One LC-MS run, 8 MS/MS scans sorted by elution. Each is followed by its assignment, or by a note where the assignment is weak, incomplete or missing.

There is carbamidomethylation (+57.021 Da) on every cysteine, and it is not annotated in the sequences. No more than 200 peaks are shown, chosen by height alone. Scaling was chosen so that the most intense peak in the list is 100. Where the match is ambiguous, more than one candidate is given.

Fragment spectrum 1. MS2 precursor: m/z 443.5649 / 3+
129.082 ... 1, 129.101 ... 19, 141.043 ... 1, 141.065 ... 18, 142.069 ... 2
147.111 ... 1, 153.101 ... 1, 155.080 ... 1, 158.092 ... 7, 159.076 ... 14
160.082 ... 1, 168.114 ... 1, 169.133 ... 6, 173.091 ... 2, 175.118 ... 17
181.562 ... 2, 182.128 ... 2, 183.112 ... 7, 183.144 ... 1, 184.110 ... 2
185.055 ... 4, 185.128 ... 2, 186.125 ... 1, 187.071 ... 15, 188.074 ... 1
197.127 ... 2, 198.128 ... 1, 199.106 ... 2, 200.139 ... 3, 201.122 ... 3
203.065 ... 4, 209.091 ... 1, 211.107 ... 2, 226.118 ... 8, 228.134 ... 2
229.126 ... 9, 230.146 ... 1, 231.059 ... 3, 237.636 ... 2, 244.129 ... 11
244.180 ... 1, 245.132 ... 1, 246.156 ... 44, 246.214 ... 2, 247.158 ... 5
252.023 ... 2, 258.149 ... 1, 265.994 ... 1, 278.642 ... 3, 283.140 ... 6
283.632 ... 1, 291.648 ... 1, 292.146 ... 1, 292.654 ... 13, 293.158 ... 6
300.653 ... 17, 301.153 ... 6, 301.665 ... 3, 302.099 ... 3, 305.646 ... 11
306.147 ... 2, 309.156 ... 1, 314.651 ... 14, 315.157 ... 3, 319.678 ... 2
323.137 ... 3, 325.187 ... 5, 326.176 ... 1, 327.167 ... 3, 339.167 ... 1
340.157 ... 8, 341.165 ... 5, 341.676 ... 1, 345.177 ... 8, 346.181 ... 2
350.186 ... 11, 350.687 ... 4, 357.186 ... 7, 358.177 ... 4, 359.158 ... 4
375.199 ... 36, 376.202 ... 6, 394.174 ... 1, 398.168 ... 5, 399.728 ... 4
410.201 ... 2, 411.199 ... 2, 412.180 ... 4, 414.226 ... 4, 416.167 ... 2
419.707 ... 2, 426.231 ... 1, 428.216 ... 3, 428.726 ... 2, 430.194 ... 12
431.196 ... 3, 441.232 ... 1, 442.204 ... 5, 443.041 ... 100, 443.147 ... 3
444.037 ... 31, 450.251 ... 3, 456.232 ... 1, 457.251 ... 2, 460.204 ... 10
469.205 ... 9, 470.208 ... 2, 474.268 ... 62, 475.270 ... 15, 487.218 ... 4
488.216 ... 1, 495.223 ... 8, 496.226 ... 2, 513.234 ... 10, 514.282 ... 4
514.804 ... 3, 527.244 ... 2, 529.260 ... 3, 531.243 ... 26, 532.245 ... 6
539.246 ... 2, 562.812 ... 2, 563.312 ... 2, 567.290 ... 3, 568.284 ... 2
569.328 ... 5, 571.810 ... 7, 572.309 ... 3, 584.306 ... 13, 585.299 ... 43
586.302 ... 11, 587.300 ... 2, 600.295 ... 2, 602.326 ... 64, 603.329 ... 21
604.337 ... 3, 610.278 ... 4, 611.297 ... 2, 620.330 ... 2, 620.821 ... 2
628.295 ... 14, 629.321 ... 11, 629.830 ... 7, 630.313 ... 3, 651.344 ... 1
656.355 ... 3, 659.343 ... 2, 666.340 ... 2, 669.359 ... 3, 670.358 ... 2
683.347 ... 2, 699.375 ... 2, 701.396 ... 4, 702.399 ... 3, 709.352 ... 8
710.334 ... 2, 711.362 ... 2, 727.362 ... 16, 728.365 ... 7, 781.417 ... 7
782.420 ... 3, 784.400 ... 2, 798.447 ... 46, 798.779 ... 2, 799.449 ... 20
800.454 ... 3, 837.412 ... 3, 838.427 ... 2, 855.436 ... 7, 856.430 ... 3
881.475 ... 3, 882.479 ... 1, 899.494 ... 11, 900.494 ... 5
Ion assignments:
m/z 602.326: y5
m/z 474.268: y4
m/z 246.156: y2
m/z 585.299: y5-NH3
m/z 603.329: y5 M+1
m/z 175.118: y1
m/z 727.362: b7
m/z 475.270: y4 M+1
m/z 584.306: y5-H2O
m/z 586.302: y5-NH3 M+1
m/z 229.126: y2-NH3
m/z 709.352: b7-H2O
m/z 345.177: int DTK
m/z 183.112: b2-H2O
m/z 855.436: b8
m/z 728.365: b7 M+1
m/z 158.092: y1-NH3
m/z 247.158: y2 M+1
m/z 837.412: b8-H2O
m/z 301.665: y5++
m/z 327.167: int DTK-H2O
m/z 201.122: b2
m/z 428.216: b8++
m/z 604.337: y5 M+2
m/z 710.334: b7-NH3
m/z 587.300: y5-NH3 M+2
m/z 237.636: y4++
m/z 346.181: int DTK M+1
m/z 784.400: y7
m/z 419.707: b8-NH3++
Proposed sequence: TVDTKQ[-17.0265]AQDLAR
Posterior probability: 55%

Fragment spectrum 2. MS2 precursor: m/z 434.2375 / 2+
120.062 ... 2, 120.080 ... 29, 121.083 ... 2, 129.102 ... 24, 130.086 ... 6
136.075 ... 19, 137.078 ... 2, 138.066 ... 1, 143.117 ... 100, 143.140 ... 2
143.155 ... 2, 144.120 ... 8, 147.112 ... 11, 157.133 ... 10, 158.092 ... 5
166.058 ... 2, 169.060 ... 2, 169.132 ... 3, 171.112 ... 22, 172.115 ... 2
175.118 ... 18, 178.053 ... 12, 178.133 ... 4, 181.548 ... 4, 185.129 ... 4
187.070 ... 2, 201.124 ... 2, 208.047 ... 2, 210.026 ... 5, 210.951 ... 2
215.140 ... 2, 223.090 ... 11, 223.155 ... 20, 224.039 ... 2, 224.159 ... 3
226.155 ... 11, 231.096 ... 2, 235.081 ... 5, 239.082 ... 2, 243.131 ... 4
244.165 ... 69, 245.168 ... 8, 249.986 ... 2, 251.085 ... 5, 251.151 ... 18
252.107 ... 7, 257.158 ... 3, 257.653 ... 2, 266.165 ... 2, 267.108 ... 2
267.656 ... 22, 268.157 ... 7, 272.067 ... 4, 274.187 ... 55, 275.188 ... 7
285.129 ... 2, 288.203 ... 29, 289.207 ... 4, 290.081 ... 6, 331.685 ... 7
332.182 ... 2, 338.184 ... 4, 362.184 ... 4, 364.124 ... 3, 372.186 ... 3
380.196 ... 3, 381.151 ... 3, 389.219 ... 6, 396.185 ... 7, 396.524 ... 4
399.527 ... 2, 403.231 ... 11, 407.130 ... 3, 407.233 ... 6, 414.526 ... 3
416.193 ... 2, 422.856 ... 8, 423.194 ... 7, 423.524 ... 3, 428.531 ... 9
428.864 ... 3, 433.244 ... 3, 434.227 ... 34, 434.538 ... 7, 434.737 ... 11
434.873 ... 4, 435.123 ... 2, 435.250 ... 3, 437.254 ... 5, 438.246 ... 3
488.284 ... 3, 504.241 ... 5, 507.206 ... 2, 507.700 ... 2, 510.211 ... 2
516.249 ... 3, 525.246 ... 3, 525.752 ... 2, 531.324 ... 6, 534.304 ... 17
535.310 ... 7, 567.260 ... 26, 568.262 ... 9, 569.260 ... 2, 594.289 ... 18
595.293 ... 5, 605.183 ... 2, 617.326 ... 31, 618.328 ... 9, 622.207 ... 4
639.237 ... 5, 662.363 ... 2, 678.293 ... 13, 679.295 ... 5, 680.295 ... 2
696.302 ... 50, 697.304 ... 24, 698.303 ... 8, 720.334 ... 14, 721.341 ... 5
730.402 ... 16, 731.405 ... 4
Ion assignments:
m/z 274.187: y2
m/z 617.326: y5
m/z 223.155: a2
m/z 251.151: b2
m/z 594.289: b5
m/z 175.118: y1
m/z 618.328: y5 M+1
m/z 275.188: y2 M+1
m/z 595.293: b5 M+1
m/z 158.092: y1-NH3
m/z 362.184: b3-H2O
m/z 224.159: a2 M+1
m/z 488.284: y4
m/z 380.196: b3
m/z 257.158: y2-NH3
Proposed sequence: HLEDVVR
Posterior probability: 70%
Other contenders: HLEVDVR (prob. 20%)
These differ by one swap of neighbours.

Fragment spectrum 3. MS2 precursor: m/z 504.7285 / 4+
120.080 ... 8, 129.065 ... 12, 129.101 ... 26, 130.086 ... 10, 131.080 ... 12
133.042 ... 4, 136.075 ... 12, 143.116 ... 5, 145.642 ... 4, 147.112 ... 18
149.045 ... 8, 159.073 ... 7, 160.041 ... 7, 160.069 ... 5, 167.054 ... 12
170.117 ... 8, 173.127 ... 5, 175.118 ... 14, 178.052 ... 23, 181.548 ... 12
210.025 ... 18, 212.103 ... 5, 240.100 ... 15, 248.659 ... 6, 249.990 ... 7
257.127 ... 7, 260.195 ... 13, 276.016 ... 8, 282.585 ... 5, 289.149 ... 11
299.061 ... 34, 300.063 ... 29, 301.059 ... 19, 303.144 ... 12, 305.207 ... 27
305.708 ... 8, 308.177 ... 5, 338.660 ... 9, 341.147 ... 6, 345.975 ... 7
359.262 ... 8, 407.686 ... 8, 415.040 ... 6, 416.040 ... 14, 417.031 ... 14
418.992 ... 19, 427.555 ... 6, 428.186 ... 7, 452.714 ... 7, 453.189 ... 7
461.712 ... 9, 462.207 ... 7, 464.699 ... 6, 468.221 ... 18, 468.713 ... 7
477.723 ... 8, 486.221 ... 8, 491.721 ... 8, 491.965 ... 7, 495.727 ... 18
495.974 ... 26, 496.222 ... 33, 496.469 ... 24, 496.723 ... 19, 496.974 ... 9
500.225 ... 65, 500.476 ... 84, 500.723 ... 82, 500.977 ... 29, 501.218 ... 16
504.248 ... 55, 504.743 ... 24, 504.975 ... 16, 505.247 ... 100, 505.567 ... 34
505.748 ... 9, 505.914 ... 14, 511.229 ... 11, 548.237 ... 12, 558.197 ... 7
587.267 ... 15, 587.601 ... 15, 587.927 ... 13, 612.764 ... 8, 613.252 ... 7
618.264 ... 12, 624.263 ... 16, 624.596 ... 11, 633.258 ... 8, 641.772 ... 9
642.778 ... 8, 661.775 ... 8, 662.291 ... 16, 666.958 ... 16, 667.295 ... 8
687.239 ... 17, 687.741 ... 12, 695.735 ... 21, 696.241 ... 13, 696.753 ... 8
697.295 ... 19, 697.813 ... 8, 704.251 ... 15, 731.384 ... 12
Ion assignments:
m/z 500.476: p-NH3++++
m/z 500.723: p-NH3++++ M+1
m/z 500.225: p-H2O++++
m/z 500.977: p-NH3++++ M+2
m/z 305.207: y5++
m/z 129.101: y1-H2O
m/z 695.735: b12-NH3++
m/z 697.295: y12++
m/z 468.221: b4-H2O
m/z 147.112: y1
m/z 587.601: y15+++ M+1
m/z 587.267: y15+++
m/z 704.251: b12++
m/z 240.100: b2-NH3
m/z 260.195: y2
m/z 696.241: b12-NH3++ M+1
m/z 303.144: b5-H2O++
m/z 130.086: y1-NH3
m/z 338.660: b6-H2O++
m/z 461.712: y7++
m/z 661.775: y11++
m/z 305.708: y5++ M+1
m/z 486.221: b4
m/z 359.262: y3
m/z 452.714: b8-H2O++
m/z 453.189: y7-NH3++
m/z 257.127: b2
m/z 341.147: b3-NH3
m/z 133.042: imm C(cam)
Proposed sequence: QQTQHAVEGDCDIHVLK and a calcium ion in place of two protons (+37.947 Da), position not fixed by the fragments
Posterior probability: 90%
Protein: Alpha-2-HS-glycoprotein (AHSG, P12763)
Residues: 104-120

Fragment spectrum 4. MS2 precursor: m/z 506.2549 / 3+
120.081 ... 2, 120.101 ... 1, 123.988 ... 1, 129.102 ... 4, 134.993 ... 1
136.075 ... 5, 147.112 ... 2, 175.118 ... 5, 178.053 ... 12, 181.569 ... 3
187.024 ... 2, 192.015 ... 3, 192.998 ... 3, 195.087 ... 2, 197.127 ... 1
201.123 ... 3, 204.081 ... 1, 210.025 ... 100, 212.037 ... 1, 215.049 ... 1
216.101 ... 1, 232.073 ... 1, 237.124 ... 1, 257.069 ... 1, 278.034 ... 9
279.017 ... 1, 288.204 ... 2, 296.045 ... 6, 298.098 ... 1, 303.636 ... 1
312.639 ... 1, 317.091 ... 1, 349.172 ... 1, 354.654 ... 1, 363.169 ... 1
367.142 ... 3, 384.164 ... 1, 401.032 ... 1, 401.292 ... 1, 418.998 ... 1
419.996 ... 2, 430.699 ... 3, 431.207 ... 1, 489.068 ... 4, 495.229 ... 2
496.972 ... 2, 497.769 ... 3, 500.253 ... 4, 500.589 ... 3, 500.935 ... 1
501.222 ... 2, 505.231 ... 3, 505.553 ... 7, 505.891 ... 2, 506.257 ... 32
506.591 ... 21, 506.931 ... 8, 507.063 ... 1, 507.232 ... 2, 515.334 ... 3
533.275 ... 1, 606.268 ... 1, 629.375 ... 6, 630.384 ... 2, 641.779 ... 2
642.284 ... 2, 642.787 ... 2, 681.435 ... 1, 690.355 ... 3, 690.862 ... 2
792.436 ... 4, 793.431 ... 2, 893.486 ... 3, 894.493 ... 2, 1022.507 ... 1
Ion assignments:
m/z 506.257: p+++
m/z 506.591: p+++ M+1
m/z 629.375: y5
m/z 175.118: y1
m/z 136.075: imm Y
m/z 500.253: p-H2O+++
m/z 792.436: y6
m/z 500.589: p-H2O+++ M+1
m/z 515.334: y4
m/z 690.355: y12++
m/z 367.142: b4
m/z 893.486: y7
m/z 630.384: y5 M+1
m/z 894.493: y7 M+1
m/z 690.862: y12++ M+1
m/z 288.204: y2
m/z 195.087: b2
m/z 495.229: b5
m/z 401.292: y3
m/z 606.268: b6-H2O
m/z 312.639: b6++
m/z 303.636: b6-H2O++
m/z 1022.507: y8
m/z 363.169: b7++
m/z 354.654: b7-NH3++
Proposed sequence: HGGDKETYNNIIR
Posterior probability: 99%
Modifications: none
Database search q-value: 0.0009
Protein: Mucin-5AC (MUC5AC, P98088)
Residues the ladder does not order: G3-D4

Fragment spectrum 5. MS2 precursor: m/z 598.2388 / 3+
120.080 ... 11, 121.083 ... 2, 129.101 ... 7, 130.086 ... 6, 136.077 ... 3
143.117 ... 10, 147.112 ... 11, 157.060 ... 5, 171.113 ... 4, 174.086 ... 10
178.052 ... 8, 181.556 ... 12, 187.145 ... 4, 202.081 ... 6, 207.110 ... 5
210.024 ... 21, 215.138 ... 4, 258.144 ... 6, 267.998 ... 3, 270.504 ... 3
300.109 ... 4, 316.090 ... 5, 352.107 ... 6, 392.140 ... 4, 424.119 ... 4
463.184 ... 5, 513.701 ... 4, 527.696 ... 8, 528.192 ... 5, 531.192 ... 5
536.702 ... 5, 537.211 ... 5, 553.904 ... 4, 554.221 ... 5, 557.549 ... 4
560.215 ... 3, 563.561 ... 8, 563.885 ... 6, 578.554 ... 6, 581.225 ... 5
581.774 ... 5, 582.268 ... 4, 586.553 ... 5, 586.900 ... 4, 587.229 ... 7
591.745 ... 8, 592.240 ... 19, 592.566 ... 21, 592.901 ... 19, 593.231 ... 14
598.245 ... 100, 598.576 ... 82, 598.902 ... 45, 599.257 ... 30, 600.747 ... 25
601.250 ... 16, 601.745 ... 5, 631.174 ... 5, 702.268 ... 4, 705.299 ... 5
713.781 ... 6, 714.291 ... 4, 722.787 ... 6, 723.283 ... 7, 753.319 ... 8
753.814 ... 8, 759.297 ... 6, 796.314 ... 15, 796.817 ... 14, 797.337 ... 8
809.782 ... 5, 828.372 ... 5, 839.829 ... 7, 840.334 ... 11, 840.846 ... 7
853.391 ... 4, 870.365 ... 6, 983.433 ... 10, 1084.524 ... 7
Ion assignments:
m/z 592.566: p-NH3+++
m/z 592.901: p-NH3+++ M+1
m/z 592.240: p-H2O+++
m/z 796.314: y13++
m/z 593.231: p-NH3+++ M+2
m/z 796.817: y13++ M+1
m/z 120.080: imm F
m/z 147.112: y1
m/z 840.334: y14++ M+1
m/z 174.086: a2
m/z 839.829: y14++
m/z 129.101: y1-H2O
m/z 723.283: y12++ M+1
m/z 130.086: y1-NH3
m/z 258.144: y2-H2O
m/z 202.081: b2
m/z 713.781: y12-H2O++
m/z 722.787: y12++
m/z 581.774: y10++
m/z 631.174: b5
m/z 121.083: imm F M+1
Proposed sequence: NSFEDPCSLSVENEK with a calcium ion in place of two protons (+37.947 Da); the site is not settled
Posterior probability: 35%

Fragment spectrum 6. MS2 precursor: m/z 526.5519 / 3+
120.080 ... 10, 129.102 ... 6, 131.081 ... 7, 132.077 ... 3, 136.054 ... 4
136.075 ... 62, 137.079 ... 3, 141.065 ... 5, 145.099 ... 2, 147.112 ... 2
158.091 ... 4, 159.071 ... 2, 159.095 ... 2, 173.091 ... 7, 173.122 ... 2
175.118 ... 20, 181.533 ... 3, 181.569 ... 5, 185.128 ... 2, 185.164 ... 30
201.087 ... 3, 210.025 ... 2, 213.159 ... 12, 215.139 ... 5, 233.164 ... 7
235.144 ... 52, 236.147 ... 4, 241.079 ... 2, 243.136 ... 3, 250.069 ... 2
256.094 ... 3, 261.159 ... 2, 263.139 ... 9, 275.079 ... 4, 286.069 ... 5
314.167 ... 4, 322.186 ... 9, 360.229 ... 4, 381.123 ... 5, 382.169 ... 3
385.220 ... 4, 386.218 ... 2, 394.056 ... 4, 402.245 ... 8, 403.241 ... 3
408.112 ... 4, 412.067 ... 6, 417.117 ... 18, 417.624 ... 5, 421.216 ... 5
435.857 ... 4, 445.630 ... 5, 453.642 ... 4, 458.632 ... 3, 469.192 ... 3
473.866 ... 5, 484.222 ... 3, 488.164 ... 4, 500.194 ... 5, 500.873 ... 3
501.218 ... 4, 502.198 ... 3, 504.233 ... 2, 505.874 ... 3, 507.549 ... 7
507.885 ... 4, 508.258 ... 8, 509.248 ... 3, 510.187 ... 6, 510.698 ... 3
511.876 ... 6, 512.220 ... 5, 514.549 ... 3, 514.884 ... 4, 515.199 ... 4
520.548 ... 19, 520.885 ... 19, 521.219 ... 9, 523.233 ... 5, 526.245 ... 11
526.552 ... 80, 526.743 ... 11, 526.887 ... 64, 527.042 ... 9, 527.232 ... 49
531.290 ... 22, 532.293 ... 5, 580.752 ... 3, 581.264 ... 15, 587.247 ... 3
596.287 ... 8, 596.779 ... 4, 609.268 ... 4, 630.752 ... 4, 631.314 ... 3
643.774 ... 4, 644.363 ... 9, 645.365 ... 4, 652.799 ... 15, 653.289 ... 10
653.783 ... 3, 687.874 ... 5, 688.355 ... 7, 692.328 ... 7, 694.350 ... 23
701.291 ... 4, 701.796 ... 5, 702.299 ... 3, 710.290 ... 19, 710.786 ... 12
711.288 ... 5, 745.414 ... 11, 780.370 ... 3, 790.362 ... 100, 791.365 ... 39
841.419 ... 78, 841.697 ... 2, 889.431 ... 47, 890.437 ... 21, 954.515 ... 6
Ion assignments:
m/z 526.552: p+++
m/z 526.887: p+++ M+1
m/z 531.290: y4
m/z 175.118: y1
m/z 520.885: p-H2O+++ M+1
m/z 710.290: y12++
m/z 520.548: p-H2O+++
m/z 710.786: y12++ M+1
m/z 745.414: y6
m/z 120.080: imm F
m/z 644.363: y5
m/z 521.219: p-H2O+++ M+2
m/z 402.245: y3
m/z 131.081: a2
m/z 711.288: y12++ M+2
m/z 532.293: y4 M+1
m/z 523.233: y8++
m/z 701.796: y12-H2O++ M+1
m/z 141.065: b2-H2O
m/z 385.220: y3-NH3
m/z 645.365: y5 M+1
m/z 701.291: y12-H2O++
m/z 609.268: y10++
m/z 643.774: y11-H2O++
m/z 158.091: y1-NH3
m/z 702.299: y12-H2O++ M+2
m/z 256.094: b3-H2O
m/z 580.752: y9++
Proposed sequence: GTDSGDFDTLENLR with a calcium ion in place of two protons (+37.947 Da); the site is not settled
Posterior probability: 90%
Protein: Mucin-5AC (MUC5AC, P98088)
Residues: 1401-1414

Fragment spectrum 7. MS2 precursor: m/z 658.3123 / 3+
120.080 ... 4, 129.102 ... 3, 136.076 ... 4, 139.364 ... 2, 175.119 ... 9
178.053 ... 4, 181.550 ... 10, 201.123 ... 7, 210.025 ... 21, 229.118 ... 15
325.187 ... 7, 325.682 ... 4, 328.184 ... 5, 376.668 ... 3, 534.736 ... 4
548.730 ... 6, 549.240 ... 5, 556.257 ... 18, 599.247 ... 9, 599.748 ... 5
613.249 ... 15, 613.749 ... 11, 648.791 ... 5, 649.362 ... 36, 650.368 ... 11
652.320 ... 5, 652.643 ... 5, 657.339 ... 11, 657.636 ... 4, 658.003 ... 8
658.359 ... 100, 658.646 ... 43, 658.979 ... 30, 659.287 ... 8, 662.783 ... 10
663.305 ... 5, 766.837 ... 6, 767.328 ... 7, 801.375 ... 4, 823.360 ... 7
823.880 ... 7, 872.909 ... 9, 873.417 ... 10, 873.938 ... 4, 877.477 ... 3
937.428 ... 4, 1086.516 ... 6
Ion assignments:
m/z 649.362: y5
m/z 229.118: b2
m/z 650.368: y5 M+1
m/z 873.417: y15++ M+1
m/z 872.909: y15++
m/z 175.119: y1
m/z 201.123: a2
m/z 325.187: y5++
m/z 766.837: y13++
m/z 652.643: p-NH3+++
m/z 328.184: b3
m/z 136.076: imm Y
m/z 937.428: y16++
m/z 877.477: y7
Proposed sequence: VEVIGTDESQEVPYTIR + a calcium ion in place of two protons (+37.947 Da) (site open)
Posterior probability: 40%

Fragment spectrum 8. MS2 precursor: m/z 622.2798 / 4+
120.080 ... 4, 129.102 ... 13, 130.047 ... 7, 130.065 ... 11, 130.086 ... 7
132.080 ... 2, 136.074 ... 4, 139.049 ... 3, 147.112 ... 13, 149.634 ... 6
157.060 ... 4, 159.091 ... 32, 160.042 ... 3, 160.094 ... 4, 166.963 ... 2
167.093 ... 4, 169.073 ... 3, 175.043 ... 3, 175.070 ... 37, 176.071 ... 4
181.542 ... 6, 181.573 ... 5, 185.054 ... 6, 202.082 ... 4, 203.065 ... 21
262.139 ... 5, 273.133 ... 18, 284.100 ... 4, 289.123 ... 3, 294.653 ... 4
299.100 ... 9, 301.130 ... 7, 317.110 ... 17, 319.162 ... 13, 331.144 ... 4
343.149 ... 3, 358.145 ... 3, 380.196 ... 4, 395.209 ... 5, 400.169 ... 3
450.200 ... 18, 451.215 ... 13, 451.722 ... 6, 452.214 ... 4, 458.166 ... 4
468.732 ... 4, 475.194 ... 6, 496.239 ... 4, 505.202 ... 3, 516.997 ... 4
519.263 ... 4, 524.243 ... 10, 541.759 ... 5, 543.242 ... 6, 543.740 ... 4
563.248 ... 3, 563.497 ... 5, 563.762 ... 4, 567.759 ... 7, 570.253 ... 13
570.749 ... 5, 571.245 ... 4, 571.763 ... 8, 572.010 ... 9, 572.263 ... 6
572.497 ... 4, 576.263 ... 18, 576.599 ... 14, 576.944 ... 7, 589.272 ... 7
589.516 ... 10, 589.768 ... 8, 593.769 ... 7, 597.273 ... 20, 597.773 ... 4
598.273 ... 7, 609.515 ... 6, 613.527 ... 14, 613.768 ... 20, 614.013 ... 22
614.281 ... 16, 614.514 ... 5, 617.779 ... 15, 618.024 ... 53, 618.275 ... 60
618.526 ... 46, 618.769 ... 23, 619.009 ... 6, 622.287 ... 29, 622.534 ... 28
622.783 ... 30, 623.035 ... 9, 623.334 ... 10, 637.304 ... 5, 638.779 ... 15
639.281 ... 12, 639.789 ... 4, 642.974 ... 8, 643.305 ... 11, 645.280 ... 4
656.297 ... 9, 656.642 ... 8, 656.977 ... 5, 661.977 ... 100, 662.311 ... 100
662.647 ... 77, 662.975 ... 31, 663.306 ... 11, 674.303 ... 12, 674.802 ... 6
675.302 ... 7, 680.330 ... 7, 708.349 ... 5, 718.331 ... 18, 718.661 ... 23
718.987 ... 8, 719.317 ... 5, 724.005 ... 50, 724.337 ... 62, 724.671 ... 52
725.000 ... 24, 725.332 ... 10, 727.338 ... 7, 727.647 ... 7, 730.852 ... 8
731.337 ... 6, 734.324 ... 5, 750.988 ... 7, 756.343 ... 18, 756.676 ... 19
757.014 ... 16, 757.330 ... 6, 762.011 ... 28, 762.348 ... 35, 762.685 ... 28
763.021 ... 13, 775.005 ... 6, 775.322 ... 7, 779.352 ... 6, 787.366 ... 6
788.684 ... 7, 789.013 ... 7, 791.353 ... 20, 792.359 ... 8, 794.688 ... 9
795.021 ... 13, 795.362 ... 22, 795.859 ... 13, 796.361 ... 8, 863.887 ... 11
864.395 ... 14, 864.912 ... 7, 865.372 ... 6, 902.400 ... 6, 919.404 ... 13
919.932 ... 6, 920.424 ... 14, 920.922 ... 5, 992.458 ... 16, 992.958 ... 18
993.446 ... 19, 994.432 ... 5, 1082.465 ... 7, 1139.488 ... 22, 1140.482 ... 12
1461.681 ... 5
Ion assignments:
m/z 175.070: a2
m/z 795.362: y6
m/z 1139.488: y10
m/z 203.065: b2
m/z 147.112: y1
m/z 129.102: y1-H2O
m/z 570.253: y10++
m/z 1140.482: y10 M+1
m/z 656.297: y12++
m/z 796.361: y6 M+1
m/z 130.086: y1-NH3
m/z 1082.465: y9
m/z 185.054: b2-H2O
m/z 570.749: y10++ M+1
m/z 262.139: y2
m/z 136.074: imm Y
m/z 120.080: imm F
m/z 571.245: y10++ M+2
m/z 505.202: b8-NH3++
Proposed sequence: DSFRVFCNFTAGGETCLYPDK with an M+2 precursor
Posterior probability: 80%
Other contenders: DSFRVFCN[+0.9840]FTAGGETCLYPDK with an M+1 precursor (prob. 5%)
The extra dalton could be deamidation or an isotope peak.
Protein: Collagen alpha-3(V) chain (COL5A3, P25940)
Residues: 1570-1590

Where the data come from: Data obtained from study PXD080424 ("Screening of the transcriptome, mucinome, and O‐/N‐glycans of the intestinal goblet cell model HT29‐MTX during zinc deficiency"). The sample is from Homo sapiens. Protein cleavage by trypsin. Fragmentation: HCD; instrument: Orbitrap Eclipse.